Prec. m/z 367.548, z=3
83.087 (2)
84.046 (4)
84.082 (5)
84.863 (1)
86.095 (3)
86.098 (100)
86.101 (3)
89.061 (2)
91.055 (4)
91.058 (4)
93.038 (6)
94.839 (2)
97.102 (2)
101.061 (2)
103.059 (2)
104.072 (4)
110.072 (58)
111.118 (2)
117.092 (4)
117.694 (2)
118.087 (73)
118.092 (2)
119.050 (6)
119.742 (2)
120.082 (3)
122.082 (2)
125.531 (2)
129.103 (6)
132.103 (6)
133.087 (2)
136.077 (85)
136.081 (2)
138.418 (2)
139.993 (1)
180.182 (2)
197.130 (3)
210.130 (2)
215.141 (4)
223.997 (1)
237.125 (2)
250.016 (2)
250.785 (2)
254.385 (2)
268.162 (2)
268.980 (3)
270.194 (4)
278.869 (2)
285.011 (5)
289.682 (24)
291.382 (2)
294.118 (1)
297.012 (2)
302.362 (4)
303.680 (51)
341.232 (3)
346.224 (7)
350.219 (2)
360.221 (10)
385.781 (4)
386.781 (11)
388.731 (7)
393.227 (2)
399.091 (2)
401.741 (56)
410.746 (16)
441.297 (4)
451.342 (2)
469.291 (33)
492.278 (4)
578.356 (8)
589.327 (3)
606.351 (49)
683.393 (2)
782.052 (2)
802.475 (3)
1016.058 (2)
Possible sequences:
1. RLAQHITYV - near certain
PTMs: none
Chemical formula: C50H81N15O13
Matched intensity: 75%
Backbone bonds with an ion: 7 of 8
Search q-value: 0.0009
Neutral mass: 1099.622 Da
Annotated peaks:
- 86.098: imm L/I
- 136.077: imm Y
- 118.087: y1
- 110.072: imm H
- 401.741: b7-H2O(2+)
- 303.680: b5(2+)
- 606.351: b5
- 469.291: b4
- 410.746: b7(2+)
- 360.221: b6(2+)
- 578.356: a5
- 84.046: imm Q-NH3
- 215.141: int(IT)
- 492.278: b8(2+)
- 270.194: b2
- 441.297: a4
- 802.475: b7-H2O
- 197.130: int(IT-H2O)
- 589.327: b5-NH3
- 341.232: b3

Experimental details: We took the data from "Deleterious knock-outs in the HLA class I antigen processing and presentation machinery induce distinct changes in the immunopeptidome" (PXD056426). Biological source: Homo sapiens. Prep note: protease digestion skipped. Setup: Q Exactive HF, HCD.